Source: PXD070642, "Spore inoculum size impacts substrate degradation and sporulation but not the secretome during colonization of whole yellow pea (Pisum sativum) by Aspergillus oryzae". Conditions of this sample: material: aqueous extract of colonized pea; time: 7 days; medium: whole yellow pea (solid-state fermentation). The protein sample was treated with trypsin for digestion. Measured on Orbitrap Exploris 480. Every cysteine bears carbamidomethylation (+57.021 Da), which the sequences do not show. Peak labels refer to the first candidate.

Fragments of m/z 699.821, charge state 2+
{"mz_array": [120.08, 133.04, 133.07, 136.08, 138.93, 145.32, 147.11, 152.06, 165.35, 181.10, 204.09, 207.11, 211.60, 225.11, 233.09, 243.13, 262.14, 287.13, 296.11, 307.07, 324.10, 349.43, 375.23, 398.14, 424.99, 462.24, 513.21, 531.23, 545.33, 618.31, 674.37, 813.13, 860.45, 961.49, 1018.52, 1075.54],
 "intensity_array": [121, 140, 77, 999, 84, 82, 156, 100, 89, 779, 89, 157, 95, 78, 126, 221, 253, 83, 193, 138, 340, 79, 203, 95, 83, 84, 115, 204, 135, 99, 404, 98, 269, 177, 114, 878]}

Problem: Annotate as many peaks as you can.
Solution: y1 at 147.11, y2 at 262.14, y3 at 375.23, y5 at 545.33, y6 at 674.37, y7 at 860.45, y8 at 961.49, y9 at 1018.52, y10 at 1075.54, b2 at 324.10, a2 at 296.11, immonium C(cam) at 133.04, immonium Y at 136.08

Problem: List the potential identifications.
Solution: YCGGTWQ[+0.9840]GIIDK
Estimated confidence: 99%
Close rivals: nothing close

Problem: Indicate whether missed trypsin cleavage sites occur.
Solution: No missed cleavages.